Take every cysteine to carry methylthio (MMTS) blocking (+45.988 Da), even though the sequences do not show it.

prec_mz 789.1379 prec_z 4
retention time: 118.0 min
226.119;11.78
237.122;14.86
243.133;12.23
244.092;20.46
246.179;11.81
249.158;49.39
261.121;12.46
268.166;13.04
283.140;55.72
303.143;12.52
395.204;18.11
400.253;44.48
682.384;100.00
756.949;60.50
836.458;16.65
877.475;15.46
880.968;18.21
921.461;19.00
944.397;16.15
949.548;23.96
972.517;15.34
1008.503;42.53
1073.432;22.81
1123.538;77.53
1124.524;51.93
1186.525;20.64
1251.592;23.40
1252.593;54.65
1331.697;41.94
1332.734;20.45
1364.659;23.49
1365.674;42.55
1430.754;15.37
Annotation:
m/z 944.397: y7
m/z 1073.432: y8 +E
m/z 1186.525: y9 +L
m/z 400.253: b4
m/z 249.158: b5^2 +P
m/z 682.384: b7 +GQ
m/z 836.458: b9 +PG
m/z 949.548: b10 +L
m/z 1364.659: y11-CH4SO
m/z 226.119: internal APG
m/z 268.166: internal PGL
m/z 283.140: internal PGQ
Best match: KLSAPGQPGLYIDQQELELEEDDYKM(ox)K (prob. 0.90)
Calculated monoisotopic mass: 3152.5224 Da | Explained intensity: 40% | Bonds covered: 8 of 26

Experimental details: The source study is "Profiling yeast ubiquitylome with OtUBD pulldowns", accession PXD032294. The sample material stems from Saccharomyces cerevisiae. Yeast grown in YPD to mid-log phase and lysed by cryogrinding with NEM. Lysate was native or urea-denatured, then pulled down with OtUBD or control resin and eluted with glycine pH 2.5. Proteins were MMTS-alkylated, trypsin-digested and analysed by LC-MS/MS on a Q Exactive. Enzymatic digestion was performed using trypsin. Instrument: Q Exactive.